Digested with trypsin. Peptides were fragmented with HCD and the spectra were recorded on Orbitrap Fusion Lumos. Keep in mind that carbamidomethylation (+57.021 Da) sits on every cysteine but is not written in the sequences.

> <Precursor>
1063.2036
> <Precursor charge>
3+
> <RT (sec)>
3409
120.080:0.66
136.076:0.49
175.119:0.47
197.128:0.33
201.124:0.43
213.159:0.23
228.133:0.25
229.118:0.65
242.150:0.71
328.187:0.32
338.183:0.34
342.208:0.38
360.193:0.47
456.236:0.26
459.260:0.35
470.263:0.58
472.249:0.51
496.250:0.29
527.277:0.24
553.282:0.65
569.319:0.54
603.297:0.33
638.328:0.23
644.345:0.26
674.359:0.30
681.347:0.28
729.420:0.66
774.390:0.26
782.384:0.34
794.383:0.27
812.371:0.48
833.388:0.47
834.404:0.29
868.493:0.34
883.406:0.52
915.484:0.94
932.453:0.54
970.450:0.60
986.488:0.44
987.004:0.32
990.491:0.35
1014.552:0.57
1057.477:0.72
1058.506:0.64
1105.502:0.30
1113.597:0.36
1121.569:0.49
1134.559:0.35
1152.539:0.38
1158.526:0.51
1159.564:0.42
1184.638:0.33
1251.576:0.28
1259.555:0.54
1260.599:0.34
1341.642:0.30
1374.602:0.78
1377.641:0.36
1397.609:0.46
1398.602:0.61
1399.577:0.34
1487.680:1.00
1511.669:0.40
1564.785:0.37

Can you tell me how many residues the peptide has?
The peptide is 30 residues long.

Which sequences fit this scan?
{"DILQVLADVFGAPVYVIDTTSSACVGSAYR": "99%"}

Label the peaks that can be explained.
175.119 = y(1), 338.183 = y(2), 496.250 = y(4), 553.282 = y(5), 812.371 = y(7), 883.406 = y(8), 970.450 = y(9), 1057.477 = y(10), 1158.526 = y(11), 1259.555 = y(12), 1374.602 = y(13), 1487.680 = y(14), 229.118 = b(2), 342.208 = b(3), 470.263 = b(4), 569.319 = b(5), 868.493 = b(8), 201.124 = a(2), 328.187 = VID internal, 360.193 = PVY internal, 459.260 = PVYV internal, 120.080 = imm. F, 136.076 = imm. Y

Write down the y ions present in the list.
y1, y2, y4, y5, y7, y8, y9, y10, y11, y12, y13 and y14.